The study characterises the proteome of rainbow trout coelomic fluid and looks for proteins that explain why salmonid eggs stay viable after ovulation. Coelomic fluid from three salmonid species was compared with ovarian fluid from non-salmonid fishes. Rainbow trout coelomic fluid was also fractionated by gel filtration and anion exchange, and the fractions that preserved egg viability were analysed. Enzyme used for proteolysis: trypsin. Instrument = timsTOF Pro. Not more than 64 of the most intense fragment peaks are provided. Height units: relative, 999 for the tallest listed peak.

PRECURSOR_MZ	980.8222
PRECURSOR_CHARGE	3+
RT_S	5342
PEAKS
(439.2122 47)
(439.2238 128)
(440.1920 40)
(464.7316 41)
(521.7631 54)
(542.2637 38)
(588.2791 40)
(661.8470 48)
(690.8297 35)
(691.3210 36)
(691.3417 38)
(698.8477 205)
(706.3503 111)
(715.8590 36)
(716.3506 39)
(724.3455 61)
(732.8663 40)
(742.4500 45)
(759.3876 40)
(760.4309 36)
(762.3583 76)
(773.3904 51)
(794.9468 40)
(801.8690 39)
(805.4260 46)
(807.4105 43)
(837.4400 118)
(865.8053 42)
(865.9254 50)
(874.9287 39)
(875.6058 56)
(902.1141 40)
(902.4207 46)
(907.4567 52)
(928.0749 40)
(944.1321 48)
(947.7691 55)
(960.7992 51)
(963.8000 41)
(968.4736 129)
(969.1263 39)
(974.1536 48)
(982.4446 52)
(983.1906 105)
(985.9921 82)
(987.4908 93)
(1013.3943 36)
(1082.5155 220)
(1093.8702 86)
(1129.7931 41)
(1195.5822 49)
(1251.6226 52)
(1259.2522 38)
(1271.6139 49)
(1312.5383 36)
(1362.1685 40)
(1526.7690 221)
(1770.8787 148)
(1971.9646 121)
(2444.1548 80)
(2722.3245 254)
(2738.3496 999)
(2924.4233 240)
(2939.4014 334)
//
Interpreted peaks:
mz,ion
439.2238,y3
724.3455,y6
837.4400,y7
968.4736,y8
1082.5155,y9
1195.5822,y10
698.8477,y12^2
985.9921,y17^2
1271.6139,y22^2
2738.3496,y24
716.3506,b13^2
1251.6226,b23^2
706.3503,y6-18
1526.7690,b14-18
807.4105,b15-18^2
Peptide: TTPVTIGYHC[Carbamidomethyl]LSTLSNLNMLDGIYEK (strong, 90%)
Monoisotopic mass: 2939.4409 Da; Order not shown by the fragments: P3-V4, T5-H9, C10-T13, S15-N16, D21-I23, Y24-K26